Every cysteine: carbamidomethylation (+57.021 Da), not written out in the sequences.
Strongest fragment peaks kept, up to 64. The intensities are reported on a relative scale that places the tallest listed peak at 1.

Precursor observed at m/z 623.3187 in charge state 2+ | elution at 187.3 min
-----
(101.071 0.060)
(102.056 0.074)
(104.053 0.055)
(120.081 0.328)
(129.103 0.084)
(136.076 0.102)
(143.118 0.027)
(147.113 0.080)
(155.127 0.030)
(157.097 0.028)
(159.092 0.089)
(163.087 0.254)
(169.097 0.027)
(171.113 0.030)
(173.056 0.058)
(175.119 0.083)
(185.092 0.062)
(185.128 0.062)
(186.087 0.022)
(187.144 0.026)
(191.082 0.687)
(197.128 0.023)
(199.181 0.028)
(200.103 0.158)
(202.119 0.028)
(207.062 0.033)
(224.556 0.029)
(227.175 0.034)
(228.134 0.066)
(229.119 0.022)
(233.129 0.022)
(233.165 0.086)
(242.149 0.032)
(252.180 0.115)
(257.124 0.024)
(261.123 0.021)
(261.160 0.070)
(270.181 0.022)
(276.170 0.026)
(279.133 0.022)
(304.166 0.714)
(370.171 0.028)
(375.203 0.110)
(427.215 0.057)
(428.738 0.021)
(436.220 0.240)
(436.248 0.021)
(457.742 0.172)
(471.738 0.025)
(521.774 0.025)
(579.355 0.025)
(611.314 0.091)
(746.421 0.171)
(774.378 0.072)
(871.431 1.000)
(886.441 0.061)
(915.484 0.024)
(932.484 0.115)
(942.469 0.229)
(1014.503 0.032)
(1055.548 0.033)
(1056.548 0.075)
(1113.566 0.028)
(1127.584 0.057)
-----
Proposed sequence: (carb)-FLAPYTTFSR [99%]
PTMs: carbamylation on the N-terminus
Monoisotopic mass: 1244.6190 Da
Mass error: +3.1 ppm
Cleavages seen: 6 of 9
Protein: Proteasomal ATPase-associated factor 1 (PAAF1, Q9BRP4)
Taxon: Homo sapiens
Observed mass: 1244.623 Da
Peak identities:
-----
(101.071 0.060) none
(102.056 0.074) none
(104.053 0.055) none
(120.081 0.328) imm F
(129.103 0.084) none
(136.076 0.102) imm Y
(143.118 0.027) none
(147.113 0.080) none
(155.127 0.030) none
(157.097 0.028) none
(159.092 0.089) none
(163.087 0.254) a1
(169.097 0.027) internal AP
(171.113 0.030) none
(173.056 0.058) none
(175.119 0.083) y1
(185.092 0.062) none
(185.128 0.062) internal LA
(186.087 0.022) none
(187.144 0.026) none
(191.082 0.687) b1
(197.128 0.023) none
(199.181 0.028) none
(200.103 0.158) none
(202.119 0.028) none
(207.062 0.033) none
(224.556 0.029) none
(227.175 0.034) none
(228.134 0.066) none
(229.119 0.022) none
(233.129 0.022) internal PY-CO
(233.165 0.086) none
(242.149 0.032) none
(252.180 0.115) none
(257.124 0.024) none
(261.123 0.021) internal PY
(261.160 0.070) none
(270.181 0.022) none
(276.170 0.026) a2
(279.133 0.022) none
(304.166 0.714) b2
(370.171 0.028) none
(375.203 0.110) b3
(427.215 0.057) y7-H2O^2
(428.738 0.021) none
(436.220 0.240) y7^2
(436.248 0.021) none
(457.742 0.172) none
(471.738 0.025) y8^2
(521.774 0.025) none
(579.355 0.025) none
(611.314 0.091) y5
(746.421 0.171) none
(774.378 0.072) y6
(871.431 1.000) y7
(886.441 0.061) none
(915.484 0.024) none
(932.484 0.115) none
(942.469 0.229) y8
(1014.503 0.032) none
(1055.548 0.033) y9
(1056.548 0.075) none
(1113.566 0.028) none
(1127.584 0.057) none
-----

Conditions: The material is from Homo sapiens. Sample details: material: cells; strain: 143B.TK- and its rho0 derivative (mixed); method: SILAC labelling, Q Exactive; silac mix: rho0 cells versus parental 143B.TK- cells. Protein cleavage by trypsin. Tandem mass spectra were obtained by HCD.